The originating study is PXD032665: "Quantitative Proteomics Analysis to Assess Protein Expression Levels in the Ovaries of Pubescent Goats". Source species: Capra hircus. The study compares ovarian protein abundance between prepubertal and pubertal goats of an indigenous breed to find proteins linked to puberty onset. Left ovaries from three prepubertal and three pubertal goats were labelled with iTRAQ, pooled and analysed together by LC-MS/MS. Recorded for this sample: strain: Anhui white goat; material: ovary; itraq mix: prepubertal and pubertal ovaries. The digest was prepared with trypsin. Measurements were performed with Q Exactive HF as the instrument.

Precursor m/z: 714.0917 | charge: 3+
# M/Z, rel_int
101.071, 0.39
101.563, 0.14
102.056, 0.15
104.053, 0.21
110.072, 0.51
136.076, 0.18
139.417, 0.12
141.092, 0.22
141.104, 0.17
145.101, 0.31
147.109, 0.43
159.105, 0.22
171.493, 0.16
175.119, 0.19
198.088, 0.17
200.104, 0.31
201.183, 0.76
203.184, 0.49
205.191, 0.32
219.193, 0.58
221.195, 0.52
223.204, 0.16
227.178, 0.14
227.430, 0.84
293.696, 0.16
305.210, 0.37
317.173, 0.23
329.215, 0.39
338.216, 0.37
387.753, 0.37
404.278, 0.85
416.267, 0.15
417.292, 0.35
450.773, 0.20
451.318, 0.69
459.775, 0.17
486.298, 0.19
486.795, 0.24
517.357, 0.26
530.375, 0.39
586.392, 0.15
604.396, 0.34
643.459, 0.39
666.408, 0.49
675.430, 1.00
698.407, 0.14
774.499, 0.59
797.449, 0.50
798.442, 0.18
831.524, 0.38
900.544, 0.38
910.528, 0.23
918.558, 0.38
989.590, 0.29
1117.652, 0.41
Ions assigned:
101.071 → imm. Q
104.053 → imm. M
305.210 → tag ion
404.278 → b1
451.318 → y1
517.357 → b2
586.392 → b3-H2O
604.396 → b3
666.408 → y3
675.430 → b4
774.499 → b5
797.449 → y4
831.524 → b6
900.544 → b7-H2O
910.528 → y5
918.558 → b7
989.590 → b8
1117.652 → b9
Leading candidate: [+304.2054]-VLSAVGSAQLLMSQK[+304.2054] (99%)
Mods: an iTRAQ 8-plex tag on the N-terminus and an iTRAQ 8-plex tag on K15 | Theoretical neutral mass: 2139.2547 Da | Mass error: -0.7 ppm | Backbone bonds with an ion: 13 of 14 | Protein: DLG associated protein 4 (DLGAP4, A0A452FN86) | Location: 842-856 | Observed mass: 2139.253 Da | Order not shown by the fragments: S13-Q14